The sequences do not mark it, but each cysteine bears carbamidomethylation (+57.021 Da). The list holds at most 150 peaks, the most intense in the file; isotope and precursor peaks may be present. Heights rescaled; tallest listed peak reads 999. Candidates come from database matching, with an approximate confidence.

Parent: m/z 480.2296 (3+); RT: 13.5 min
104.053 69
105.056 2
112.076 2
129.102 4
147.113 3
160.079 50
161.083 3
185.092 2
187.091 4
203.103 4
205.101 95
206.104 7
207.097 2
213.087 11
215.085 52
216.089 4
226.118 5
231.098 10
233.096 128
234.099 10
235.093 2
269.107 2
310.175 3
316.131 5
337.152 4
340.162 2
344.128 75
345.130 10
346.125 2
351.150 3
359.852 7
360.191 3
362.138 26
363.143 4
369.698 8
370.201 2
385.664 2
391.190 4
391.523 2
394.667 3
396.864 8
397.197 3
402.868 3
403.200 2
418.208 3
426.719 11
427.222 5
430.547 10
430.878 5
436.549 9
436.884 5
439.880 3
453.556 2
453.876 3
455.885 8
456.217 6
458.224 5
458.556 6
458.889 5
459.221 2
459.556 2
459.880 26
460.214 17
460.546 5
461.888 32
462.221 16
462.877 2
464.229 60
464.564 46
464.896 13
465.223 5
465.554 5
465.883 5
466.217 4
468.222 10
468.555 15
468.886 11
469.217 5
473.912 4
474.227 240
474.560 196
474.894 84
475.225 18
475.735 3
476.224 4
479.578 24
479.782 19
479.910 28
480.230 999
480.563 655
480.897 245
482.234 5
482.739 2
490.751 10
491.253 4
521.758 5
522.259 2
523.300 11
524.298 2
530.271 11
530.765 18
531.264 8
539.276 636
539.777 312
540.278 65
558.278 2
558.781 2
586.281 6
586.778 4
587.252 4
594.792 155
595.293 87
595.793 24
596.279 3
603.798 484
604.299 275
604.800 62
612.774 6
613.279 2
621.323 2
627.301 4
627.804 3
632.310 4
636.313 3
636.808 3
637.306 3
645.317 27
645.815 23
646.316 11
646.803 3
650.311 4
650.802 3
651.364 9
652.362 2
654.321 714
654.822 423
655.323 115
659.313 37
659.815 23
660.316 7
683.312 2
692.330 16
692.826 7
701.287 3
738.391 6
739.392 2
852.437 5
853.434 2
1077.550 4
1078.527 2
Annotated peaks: 147.11 [y1 +K], 310.18 [y2 +Y], 523.30 [y4 +GR], 651.36 [y5 +Q], 738.39 [y6 +S], 369.70 [y6^2+], 852.44 [y7 +N], 426.72 [y7^2+], 490.75 [y8^2+ +Q], 1077.55 [y9 +P], 539.28 [y9^2+], 359.85 [y9^3+], 603.80 [y10^2+ +E], 402.87 [y10^3+], 654.32 [y11^2+ +T], 436.55 [y11^3+], 233.10 [b2 +MT], 362.14 [b3 +E], 587.25 [b5 +PQ], 701.29 [b6 +N], 129.10 [y1-H2O], 418.21 [y7-NH3^2+], 482.23 [y8-NH3^2+], 530.27 [y9-H2O^2+], 530.77 [y9-NH3^2+], 594.79 [y10-H2O^2+], 645.32 [y11-H2O^2+], 215.09 [b2-H2O], 344.13 [b3-H2O], 205.10 [a2], 474.23 [p-H2O^3+], 480.23 [p^3+], 203.10 [int TE-CO], 213.09 [int TE-H2O], 226.12 [int PQ], 231.10 [int TE], 340.16 [int PQN], 104.05 [immonium M], 105.06 [immonium M 13C], 206.10 [a2 13C], 216.09 [b2-H2O 13C], 234.10 [b2 13C], 345.13 [b3-H2O 13C], 363.14 [b3 13C], 370.20 [y6^2+ 13C], 403.20 [y10^3+ 13C], 427.22 [y7^2+ 13C], 436.88 [y11^3+ 13C], 474.56 [p-H2O^3+ 13C], 474.89 [p-H2O^3+ 13C2], 475.23 [p-H2O^3+ 13C3], 480.56 [p^3+ 13C], 480.90 [p^3+ 13C2], 482.74 [y8-NH3^2+ 13C], 491.25 [y8^2+ 13C], 531.26 [y9-NH3^2+ 13C], 539.78 [y9^2+ 13C], 540.28 [y9^2+ 13C2], 595.29 [y10-H2O^2+ 13C], 595.79 [y10-H2O^2+ 13C2], 604.30 [y10^2+ 13C], 604.80 [y10^2+ 13C2], 645.82 [y11-H2O^2+ 13C], 646.32 [y11-H2O^2+ 13C2], 652.36 [y5 13C], 654.82 [y11^2+ 13C], 655.32 [y11^2+ 13C2], 739.39 [y6 13C], 853.43 [y7 13C]
ID: MTEPQNSQGRYK [0.99]
Calculated monoisotopic mass: 1437.6671 Da; Precursor error: -0.1 ppm; Explained intensity: 91%; Bonds covered: 10 of 11

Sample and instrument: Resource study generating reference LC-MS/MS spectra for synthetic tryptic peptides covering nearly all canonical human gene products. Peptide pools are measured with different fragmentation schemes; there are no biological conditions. Conditions of this sample: run type: standard. The fragments were produced by HCD. These are synthetic peptides, not a digest.